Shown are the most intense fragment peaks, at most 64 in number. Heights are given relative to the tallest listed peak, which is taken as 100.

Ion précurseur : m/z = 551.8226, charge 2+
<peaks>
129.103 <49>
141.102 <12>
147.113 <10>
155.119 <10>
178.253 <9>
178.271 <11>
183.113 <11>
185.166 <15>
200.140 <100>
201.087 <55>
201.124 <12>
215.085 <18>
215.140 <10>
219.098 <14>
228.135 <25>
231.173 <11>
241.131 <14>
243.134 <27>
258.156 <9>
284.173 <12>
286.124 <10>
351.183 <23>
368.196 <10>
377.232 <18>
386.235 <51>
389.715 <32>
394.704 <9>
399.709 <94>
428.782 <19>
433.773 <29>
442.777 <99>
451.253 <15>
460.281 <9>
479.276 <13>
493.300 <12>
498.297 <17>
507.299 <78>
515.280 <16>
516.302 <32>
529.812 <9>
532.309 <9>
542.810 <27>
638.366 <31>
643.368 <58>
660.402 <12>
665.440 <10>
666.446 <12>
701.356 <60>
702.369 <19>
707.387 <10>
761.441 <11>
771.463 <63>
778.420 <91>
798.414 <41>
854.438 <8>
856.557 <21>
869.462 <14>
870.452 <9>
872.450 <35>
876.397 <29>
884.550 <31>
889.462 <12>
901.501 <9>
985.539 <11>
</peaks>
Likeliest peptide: TRWAKKIEA
ID confidence: very high, 98%
Alternative assignments: -
Share of listed intensity explained: 34%; Bonds covered: 5 of 8; From protein: Large ribosomal subunit protein eL14 (RPL14, P50914); Location: 89-97; Organism: Homo sapiens; Neutral mass: 1101.631 Da; Residues whose order the peaks leave open: T1-R2, W3-K5
Peak labels:
201.087 → y2-H2O
219.098 → y2
241.131 → b2-NH3
258.156 → b2
377.232 → b6-H2O²⁺
386.235 → b6²⁺
433.773 → b7-H2O²⁺
442.777 → b7²⁺
460.281 → y4
498.297 → b8-H2O²⁺
507.299 → b8²⁺
643.368 → b5
771.463 → b6
856.557 → a7
884.550 → b7

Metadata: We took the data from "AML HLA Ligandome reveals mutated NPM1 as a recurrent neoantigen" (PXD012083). The sample analysed here came from Homo sapiens. Experimental condition: clinical group: acute myeloid leukemia; extract: HLA-bound peptides (immunoprecipitation). The peptides were not produced by a protease digestion step. These are HCD spectra.